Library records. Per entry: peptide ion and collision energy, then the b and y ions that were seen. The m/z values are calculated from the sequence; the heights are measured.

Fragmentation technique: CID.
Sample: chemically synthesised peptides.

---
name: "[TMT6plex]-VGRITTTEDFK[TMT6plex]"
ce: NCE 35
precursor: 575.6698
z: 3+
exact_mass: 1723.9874
productMz: [271.6842, 329.2386, 376.2757, 378.7501, 386.2601, 429.2740, 523.3442, 544.3191, 601.8326, 638.3711, 675.3668, 698.8853, 767.4137, 868.4614, 969.5090, 1070.5568, 1202.6578]
relInt: [30, 20, 90, 10, 10, 10, 490, 100, 999, 190, 40, 30, 80, 40, 20, 10, 30]
label: ["b3++", "b1", "y1", "b5++", "b2", "b6++", "y2", "b8++", "b9++", "y3", "b10++", "y10++", "y4", "y5", "y6", "y7", "b9"]

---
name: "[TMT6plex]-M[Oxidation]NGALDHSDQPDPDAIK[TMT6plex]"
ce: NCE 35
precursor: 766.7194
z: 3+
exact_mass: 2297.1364
productMz: [376.2757, 377.2056, 386.7419, 489.3598, 492.7422, 536.2582, 548.2700, 556.8111, 560.3969, 593.7717, 619.3071, 657.8009, 675.4238, 706.3273, 726.3701, 732.3912, 772.4766, 783.8835, 847.4181, 869.8806, 887.5035, 905.3992, 961.4763, 984.4771, 1071.5090, 1112.6149, 1186.5360, 1227.6418, 1314.6738]
relInt: [210, 35, 53, 123, 193, 158, 88, 35, 473, 579, 35, 999, 35, 70, 140, 368, 841, 88, 210, 140, 70, 70, 70, 859, 53, 53, 88, 53, 105]
label: ["y1", "b1", "y5++", "y2", "b7++", "b8++", "b3", "y8++", "y3", "b9++", "b4", "b10++", "y4", "b11++", "y11++", "b5", "y5", "y12++", "b6", "b14++", "y6", "b15++", "y16++", "b7", "b8", "y8", "b9", "y9", "y10"]

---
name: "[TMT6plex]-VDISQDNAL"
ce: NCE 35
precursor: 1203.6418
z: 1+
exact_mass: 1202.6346
productMz: [444.2656, 557.3496, 644.3817, 772.4402, 887.4672, 1001.5101, 1072.5472]
relInt: [330, 190, 120, 150, 999, 420, 559]
label: ["b2", "b3", "b4", "b5", "b6", "b7", "b8"]

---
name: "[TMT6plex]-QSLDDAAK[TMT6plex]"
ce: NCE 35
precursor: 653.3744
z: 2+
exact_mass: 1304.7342
productMz: [358.2288, 376.2757, 445.2608, 447.3128, 474.7636, 518.3500, 558.3448, 633.3769, 673.3718, 748.4039, 788.3987, 859.4359, 861.4879, 930.4730, 948.5200]
relInt: [243, 621, 135, 122, 13, 999, 122, 607, 594, 175, 918, 122, 108, 338, 405]
label: ["b1", "y1", "b2", "y2", "y7++", "y3", "b3", "y4", "b4", "y5", "b5", "b6", "y6", "b7", "y7"]

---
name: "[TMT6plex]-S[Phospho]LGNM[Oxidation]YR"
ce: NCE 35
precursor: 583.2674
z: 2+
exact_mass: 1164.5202
productMz: [175.1190, 300.1339, 338.1823, 385.1867, 397.1686, 485.2177, 510.2526, 567.2741, 599.2606, 656.2820, 681.3170, 769.3661, 828.3524, 991.4158]
relInt: [280, 40, 350, 90, 629, 390, 260, 589, 200, 519, 380, 999, 420, 370]
label: ["y1", "y4++", "y2", "y6++", "b1", "y3", "b2", "b3", "y4", "y5", "b4", "y6", "b5", "b6"]

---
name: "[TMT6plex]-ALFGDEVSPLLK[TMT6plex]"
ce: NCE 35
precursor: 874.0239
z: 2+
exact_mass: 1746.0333
productMz: [301.2073, 376.2757, 414.2914, 489.3598, 561.3598, 602.4438, 618.3813, 699.4966, 733.4082, 786.5287, 862.4508, 885.5970, 961.5192, 1014.6396, 1048.5513, 1129.6666, 1145.6040, 1186.6881, 1258.6881, 1333.7565, 1371.7721, 1446.8406]
relInt: [200, 330, 300, 190, 240, 40, 90, 679, 999, 549, 250, 210, 400, 629, 370, 90, 10, 300, 130, 230, 180, 110]
label: ["b1", "y1", "b2", "y2", "b3", "y3", "b4", "y4", "b5", "y5", "b6", "y6", "b7", "y7", "b8", "y8", "b9", "y9", "b10", "y10", "b11", "y11"]

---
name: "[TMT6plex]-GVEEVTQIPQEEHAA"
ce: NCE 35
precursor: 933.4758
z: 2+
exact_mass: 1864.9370
productMz: [298.1510, 386.2601, 427.1936, 447.7194, 511.7487, 515.3027, 556.2361, 611.8068, 644.3453, 676.3281, 684.2947, 740.8494, 743.4137, 781.3475, 790.3835, 844.4614, 853.4333, 888.9519, 894.4316, 972.5200, 1022.4902, 1085.6040, 1123.5378, 1222.6062, 1310.7153, 1439.7579, 1568.8005]
relInt: [17, 34, 17, 34, 17, 86, 52, 34, 138, 52, 34, 34, 121, 431, 34, 999, 586, 861, 172, 241, 34, 775, 52, 34, 52, 52, 86]
label: ["y3", "b2", "y4", "y8++", "y9++", "b3", "y5", "y11++", "b4", "y12++", "y6", "y13++", "b5", "y7", "y14++", "b6", "b13++", "b14++", "y8", "b7", "y9", "b8", "y10", "y11", "b10", "b11", "b12"]

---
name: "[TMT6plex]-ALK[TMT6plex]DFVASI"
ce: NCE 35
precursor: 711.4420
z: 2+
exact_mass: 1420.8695
productMz: [301.2073, 414.2914, 443.7917, 517.3259, 566.8602, 602.3787, 645.8947, 771.5493, 886.5762, 1008.5927, 1033.6447, 1121.6768, 1132.7130, 1203.7501]
relInt: [30, 30, 999, 430, 789, 839, 460, 20, 60, 50, 30, 50, 40, 20]
label: ["b1", "b2", "b4++", "b5++", "b6++", "b7++", "b8++", "b3", "b4", "y7", "b5", "y8", "b6", "b7"]

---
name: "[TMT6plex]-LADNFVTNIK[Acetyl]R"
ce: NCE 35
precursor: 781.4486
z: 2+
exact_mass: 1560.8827
productMz: [343.2543, 345.2245, 386.7374, 414.2914, 458.3085, 517.2931, 529.3184, 572.3515, 610.3251, 643.3613, 673.3992, 694.3928, 772.4676, 790.4297, 889.4981, 919.5359, 990.5458, 1033.5789, 1104.5887, 1148.6058, 1217.6727, 1219.6429, 1387.7783]
relInt: [320, 30, 50, 270, 40, 10, 889, 70, 20, 150, 180, 10, 460, 160, 240, 120, 110, 999, 150, 160, 160, 320, 150]
label: ["b1", "y2", "y6++", "b2", "y3", "y8++", "b3", "y4", "y10++", "b4", "y5", "b10++", "y6", "b5", "b6", "y7", "b7", "y8", "b8", "y9", "b9", "y10", "b10"]